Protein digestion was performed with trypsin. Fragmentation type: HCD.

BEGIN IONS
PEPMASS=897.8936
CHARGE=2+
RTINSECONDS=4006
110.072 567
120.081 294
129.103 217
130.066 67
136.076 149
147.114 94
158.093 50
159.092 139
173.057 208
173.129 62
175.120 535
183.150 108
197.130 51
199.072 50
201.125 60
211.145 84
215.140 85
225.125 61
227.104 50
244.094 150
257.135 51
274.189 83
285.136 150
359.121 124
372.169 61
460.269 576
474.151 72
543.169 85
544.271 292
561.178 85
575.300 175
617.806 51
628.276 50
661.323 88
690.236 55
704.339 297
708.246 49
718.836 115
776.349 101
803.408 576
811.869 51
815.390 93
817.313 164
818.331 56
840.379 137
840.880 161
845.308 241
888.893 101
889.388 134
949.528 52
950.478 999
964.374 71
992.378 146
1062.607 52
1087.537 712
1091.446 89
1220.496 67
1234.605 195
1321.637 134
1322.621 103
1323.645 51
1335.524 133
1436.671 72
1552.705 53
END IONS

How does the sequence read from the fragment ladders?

The neutral mass of the precursor (m/z 897.8936, 2+) is 1793.773 Da.

From a start of water plus a proton (19.018), the y ions read from the C-terminal end:
y1 175.120: +156.102 = R
y2 274.189: +99.069 = V
y3 460.269: +186.080 = W
y4 575.300: +115.031 = D
y5 704.339: +129.039 = E
y6 803.408: +99.069 = V
y7 950.478: +147.070 = F
y8 1087.537: +137.059 = H
y9 1234.605: +147.068 = F
y10 1321.637: +87.032 = S
y11 1436.671: +115.034 = D
What is left from the last y ion to MH+: 358.11 = residues left unassigned

b ladder, starting at 1.007 for a proton, read from the N-terminus:
b2 173.057: +172.050 = maybe D + G; order not shown
b3 244.094: +71.037 = A
b4 359.121: +115.027 = D
b5 474.151: +115.030 = D
b6 561.178: +87.027 = S
b7 708.246: +147.068 = F
b8 845.308: +137.062 = H
b9 992.378: +147.070 = F
b10 1091.446: +99.068 = V
b11 1220.496: +129.050 = E
b12 1335.524: +115.028 = D
From the final b ion to the full peptide (MH+, water subtracted): 441.25 = residues left unassigned

Combined: <gap 172.050>ADDSFHFVEDWVR. These steps give only the mass of each gap.

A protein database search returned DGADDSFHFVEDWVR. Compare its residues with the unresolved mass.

172.050: DG, 172.048 by calculation
The whole peptide comes to 1793.765 Da, against 1793.773 measured.

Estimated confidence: near certain, 99%
Labelled peaks:
  950.478 y7
  1087.537 y8
  460.269 y3
  803.408 y6
  110.072 immonium H
  175.120 y1
  704.339 y5
  120.081 immonium F
  544.271 y8++
  845.308 b8
  173.057 b2
  1234.605 y9
  575.300 y4
  817.313 a8
  840.880 y14++ iso1
  244.094 b3
  285.136 int FH
  992.378 b9
  159.092 immonium W
  840.379 y14++
  889.388 prec-NH3++
  1321.637 y10
  1335.524 b12
  359.121 b4
  718.836 y11++
  776.349 y12++
  888.893 prec-H2O++
  1091.446 b10
  661.323 y10++
  561.178 b6
  543.169 b6-H2O
  274.189 y2
  1436.671 y11
  474.151 b5
  1220.496 b11
  372.169 int SFH
  690.236 b7-H2O
  811.869 y13++
  617.806 y9++
  158.093 y1-NH3
  708.246 b7